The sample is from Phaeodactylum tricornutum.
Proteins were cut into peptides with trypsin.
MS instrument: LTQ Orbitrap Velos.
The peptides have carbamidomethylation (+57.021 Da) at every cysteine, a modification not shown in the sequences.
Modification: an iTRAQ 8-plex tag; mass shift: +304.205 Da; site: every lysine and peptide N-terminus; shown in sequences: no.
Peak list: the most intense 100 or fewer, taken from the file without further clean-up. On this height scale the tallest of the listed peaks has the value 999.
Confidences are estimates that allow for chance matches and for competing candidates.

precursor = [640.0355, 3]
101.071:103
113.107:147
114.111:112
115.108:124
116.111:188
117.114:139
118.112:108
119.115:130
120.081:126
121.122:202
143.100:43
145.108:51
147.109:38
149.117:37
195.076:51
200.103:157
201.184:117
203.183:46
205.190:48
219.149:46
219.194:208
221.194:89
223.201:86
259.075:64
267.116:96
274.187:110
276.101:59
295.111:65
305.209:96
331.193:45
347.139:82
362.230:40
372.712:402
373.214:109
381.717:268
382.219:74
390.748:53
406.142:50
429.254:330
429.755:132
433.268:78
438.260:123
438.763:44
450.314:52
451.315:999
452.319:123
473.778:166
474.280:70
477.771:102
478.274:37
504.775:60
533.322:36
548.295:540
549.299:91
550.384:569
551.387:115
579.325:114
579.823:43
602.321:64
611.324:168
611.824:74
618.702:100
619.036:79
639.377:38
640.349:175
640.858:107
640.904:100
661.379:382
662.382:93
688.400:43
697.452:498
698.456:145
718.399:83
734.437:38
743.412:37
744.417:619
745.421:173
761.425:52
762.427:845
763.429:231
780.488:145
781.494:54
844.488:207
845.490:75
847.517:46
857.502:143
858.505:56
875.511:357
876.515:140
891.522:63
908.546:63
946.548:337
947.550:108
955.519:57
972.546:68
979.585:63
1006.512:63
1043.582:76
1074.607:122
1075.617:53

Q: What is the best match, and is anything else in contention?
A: GADITIAQM[Oxidation]FVK
Est. probability: 99%

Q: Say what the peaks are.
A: 101.07 Imm-Q; 113.11 tag reporter; 114.11 tag reporter; 115.11 tag reporter; 116.11 tag reporter; 117.11 tag reporter; 118.11 tag reporter; 119.12 tag reporter; 121.12 tag reporter; 200.10 int(AQ); 267.12 int(M[Oxidation]F-CO); 276.10 int(QM[Oxidation]); 295.11 int(M[Oxidation]F); 305.21 whole tag; 347.14 int(AQM[Oxidation]); 362.23 b1; 433.27 b2; 451.32 y1; 452.32 y1 isotope; 548.30 b3; 549.30 b3 isotope; 550.38 y2; 551.39 y2 isotope; 618.70 precursor-CH4SO 3+; 619.04 precursor-CH4SO 3+ isotope; 661.38 b4; 662.38 b4 isotope; 697.45 y3; 698.46 y3 isotope; 734.44 a5; 743.41 y10 2+; 744.42 b5-H2O; 745.42 b5-H2O isotope; 762.43 b5; 763.43 b5 isotope; 780.49 y4-CH4SO; 781.49 y4-CH4SO isotope; 844.49 y4; 845.49 y4 isotope; 847.52 a6; 857.50 b6-H2O; 858.51 b6-H2O isotope; 875.51 b6; 876.52 b6 isotope; 908.55 y5-CH4SO; 946.55 b7; 947.55 b7 isotope; 955.52 y5-NH3; 972.55 y5; 979.59 y6-CH4SO; 1043.58 y6; 1074.61 b8; 1075.62 b8 isotope

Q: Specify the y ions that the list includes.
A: y1, y2, y3, y4, y5, y6 and y10.

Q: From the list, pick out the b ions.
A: b1, b2, b3, b4, b5, b6, b7 and b8.

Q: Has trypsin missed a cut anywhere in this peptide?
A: No missed sites.

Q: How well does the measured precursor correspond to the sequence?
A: theoretical_mz=640.0358; error=-0.4 ppm.